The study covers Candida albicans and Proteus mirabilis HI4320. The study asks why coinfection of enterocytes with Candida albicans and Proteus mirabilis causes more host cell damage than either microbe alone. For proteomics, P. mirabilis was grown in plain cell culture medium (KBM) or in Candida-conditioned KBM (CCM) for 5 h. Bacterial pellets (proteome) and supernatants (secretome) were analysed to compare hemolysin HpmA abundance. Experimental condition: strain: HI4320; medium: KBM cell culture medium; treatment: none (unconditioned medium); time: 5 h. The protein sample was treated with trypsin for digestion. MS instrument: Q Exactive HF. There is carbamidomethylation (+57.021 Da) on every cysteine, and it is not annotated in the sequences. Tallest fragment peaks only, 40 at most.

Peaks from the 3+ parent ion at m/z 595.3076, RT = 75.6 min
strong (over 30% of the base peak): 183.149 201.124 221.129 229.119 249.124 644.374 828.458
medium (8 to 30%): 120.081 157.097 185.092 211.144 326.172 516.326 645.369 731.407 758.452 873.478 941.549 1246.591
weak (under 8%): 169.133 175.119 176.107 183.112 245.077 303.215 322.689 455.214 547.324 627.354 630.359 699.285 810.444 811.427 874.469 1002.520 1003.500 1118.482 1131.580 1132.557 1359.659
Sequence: VEVPLDEEDLENVRK, very strong, 99%
Mods: none
Chemical formula: C76H126N20O29
Monoisotopic mass: 1782.9000 Da
Mass error: +0.6 ppm
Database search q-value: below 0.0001
From protein: Exported amino acid deaminase (PMI2149, B4F1F9)
Taxon: Proteus mirabilis
Neutral mass: 1782.901 Da
Fragment assignments: 201.124 a2; 229.119 b2; 303.215 y2; 326.172 int EVP; 455.214 int PLDE; 516.326 y4; 627.354 y5-H2O; 645.369 y5; 699.285 int PLDEED; 758.452 y6; 873.478 y7; 1002.520 y8; 1246.591 y10